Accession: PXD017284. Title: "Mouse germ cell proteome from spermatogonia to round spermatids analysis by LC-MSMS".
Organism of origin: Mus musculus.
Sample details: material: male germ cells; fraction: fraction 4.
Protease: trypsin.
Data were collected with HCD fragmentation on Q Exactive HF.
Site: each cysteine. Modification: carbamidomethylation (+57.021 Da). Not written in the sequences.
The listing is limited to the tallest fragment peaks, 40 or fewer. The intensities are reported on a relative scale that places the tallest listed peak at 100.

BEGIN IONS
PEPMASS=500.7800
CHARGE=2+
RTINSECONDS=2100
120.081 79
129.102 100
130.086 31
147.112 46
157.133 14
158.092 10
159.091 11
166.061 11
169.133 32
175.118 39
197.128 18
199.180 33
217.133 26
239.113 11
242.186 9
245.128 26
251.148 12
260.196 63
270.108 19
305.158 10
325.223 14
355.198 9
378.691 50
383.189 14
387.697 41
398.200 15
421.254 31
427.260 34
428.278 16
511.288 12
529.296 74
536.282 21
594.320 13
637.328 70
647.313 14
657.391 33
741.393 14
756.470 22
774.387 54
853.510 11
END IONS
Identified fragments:
y1 175.118
y3 421.254
y4 536.282
y5 637.328
y6 774.387
y6++ 387.697
y1-NH3 158.092
y2-NH3 305.158
y6-H2O++ 378.691
a2 199.180
F immonium 120.081
Potential peptides:
1) IIHTDVFR (confident, 99%)
Modified residues: none | Elemental formula: C46H73N13O12 | Mass error: -4.7 ppm | Intensity explained: 38% | Taxon: Mus musculus | Order not shown by the fragments: V6-F7
Likely interfering peptide: FPVKPGDLK [z=2] - y1 147.112, b2 245.128, y2 260.196, y5 529.296, y6 657.391, b7 741.393, y8 853.510